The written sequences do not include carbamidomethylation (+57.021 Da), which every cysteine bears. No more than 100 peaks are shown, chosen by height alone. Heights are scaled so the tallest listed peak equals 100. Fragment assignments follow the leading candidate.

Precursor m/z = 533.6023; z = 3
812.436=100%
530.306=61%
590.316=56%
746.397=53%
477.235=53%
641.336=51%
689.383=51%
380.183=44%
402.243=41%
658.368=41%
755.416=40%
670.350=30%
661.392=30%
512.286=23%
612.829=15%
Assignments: y4 = 402.243 | y5 = 530.306 | y6 = 658.368 | y7 = 755.416 | y8 = 812.436 | y6-NH3 = 641.336 | b4-H3PO4 = 477.235 | b5-H3PO4 = 590.316 | b6-H3PO4 = 689.383 | b7-H3PO4 = 746.397
Best match: NRHS(+79.97)LVGPQQLGGR
Estimated probability: 0.99
Also possible: none close
Molecular formula: C63H108N25O22P
Monoisotopic mass: 1597.7838 Da
Precursor mass error: +0.8 ppm
Cleavages seen: 5 of 13
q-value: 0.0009
Protein: SH3KBP1-binding protein 1 (SHKBP1, Q8TBC3)
Position in protein: 141-154
Measured neutral mass: 1597.785 Da

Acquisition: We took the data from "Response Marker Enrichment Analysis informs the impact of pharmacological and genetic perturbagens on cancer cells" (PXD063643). The biological source of the sample is Homo sapiens. This study builds and validates an enrichment method, Response Marker Enrichment Analysis, for inferring the effects of drugs on cancer cells from proteomics data. In this phosphoproteomics set, three acute myeloid leukaemia cell lines (P31/FUJ, MV4-11, HL-60) were treated with cytarabine for 2, 6 or 24 hours or left as controls, in triplicate, to build compound activity marker signatures. Experimental condition: strain: P31/FUJ; material: acute myeloid leukaemia cell line cells; health: acute myeloid leukaemia; treatment: cytarabine; dose: 2 µM; time: 24 h; extract: phosphopeptide enrichment (TiO2). The protease used was trypsin. The data come from Q Exactive.